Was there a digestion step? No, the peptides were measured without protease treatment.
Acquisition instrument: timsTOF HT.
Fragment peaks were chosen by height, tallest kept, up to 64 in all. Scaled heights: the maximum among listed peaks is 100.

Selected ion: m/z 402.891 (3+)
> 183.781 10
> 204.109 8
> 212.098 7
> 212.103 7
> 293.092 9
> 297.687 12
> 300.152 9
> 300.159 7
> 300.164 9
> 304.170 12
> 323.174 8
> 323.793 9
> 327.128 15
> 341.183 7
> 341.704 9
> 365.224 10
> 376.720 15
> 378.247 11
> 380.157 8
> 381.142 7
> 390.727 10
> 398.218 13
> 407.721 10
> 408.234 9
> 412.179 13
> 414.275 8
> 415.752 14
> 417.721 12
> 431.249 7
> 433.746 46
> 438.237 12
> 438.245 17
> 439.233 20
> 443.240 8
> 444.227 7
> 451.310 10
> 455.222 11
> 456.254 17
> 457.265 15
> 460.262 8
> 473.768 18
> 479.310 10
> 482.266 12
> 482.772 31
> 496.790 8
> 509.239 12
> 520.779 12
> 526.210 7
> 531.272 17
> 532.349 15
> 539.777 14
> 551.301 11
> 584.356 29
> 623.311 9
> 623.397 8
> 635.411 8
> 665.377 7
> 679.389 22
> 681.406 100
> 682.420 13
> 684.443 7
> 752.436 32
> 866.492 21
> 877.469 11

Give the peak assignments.
300.16: y3 +PPS, 456.25: y4 +R, 584.36: y5 +K, 681.41: y6 +P, 752.44: y7 +A, 376.72: y7++, 866.49: y8 +N, 433.75: y8++, 482.27: y9++ +P, 539.78: y10++ +D, 341.18: b3 +KDP, 455.22: b4 +N, 623.31: b6 +AP, 438.25: y4-H2O, 439.23: y4-NH3, 473.77: y9-NH3++, 531.27: y10-NH3++, 323.17: b3-H2O, 509.24: b5-NH3, 212.10: internal PN, 327.13: internal DPN, 479.31: internal PKRP

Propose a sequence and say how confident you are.
KDPNAPKRPPS, 99%

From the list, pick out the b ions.
b3, b4 and b6.

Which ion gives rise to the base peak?
The m/z 681.406 peak is y6, meaning the last 6 residues (PKRPPS), charge 1+.